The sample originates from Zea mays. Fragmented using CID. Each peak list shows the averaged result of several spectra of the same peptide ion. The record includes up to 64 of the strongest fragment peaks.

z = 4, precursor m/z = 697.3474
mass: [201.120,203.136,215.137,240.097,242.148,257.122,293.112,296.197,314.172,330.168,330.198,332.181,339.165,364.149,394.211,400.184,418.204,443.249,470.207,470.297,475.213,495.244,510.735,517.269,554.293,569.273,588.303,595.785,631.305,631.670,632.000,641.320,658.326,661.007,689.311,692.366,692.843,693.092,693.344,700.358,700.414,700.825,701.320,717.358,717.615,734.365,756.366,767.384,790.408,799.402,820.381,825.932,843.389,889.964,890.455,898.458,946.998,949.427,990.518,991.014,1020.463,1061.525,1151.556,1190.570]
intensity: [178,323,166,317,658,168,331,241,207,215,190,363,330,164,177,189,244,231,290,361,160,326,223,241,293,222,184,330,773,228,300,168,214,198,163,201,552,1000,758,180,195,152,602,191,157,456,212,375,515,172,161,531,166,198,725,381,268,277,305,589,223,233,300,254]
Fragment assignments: y(9)++ = 554.293; y(16)++ = 889.964; y(17)+++ +D = 632.000; y(18)++ +S = 991.014; y(18)+++ = 661.007; y(20)+++ +GY = 734.365; y(21)+++ +V = 767.384; b(2)+ +QQ = 257.122; y(7)-NH3+ = 890.455; b(2)-NH3+ = 240.097; b(3)-NH3+ = 339.165; b(4)-NH3+ = 470.207; b(5)-NH3+ = 569.273; b(13)-H2O++ = 689.311; precursor-H2O++++ = 692.843; precursor-NH3++++ = 693.092; precursor-NH3++++ isotope = 693.344
Candidate peptides:
#1 QQVMVGYSDSGKDAGRLSAAWQLYR	90%
PTMs: none | Theoretical neutral mass: 2785.3606 Da | Cleavages seen: 7 of 24 | Protein match: Phosphoenolpyruvate carboxylase 1 (PEP1, P04711) | Order not shown by the fragments: V3-M4, G6-Y7, S10-R16, L17-R25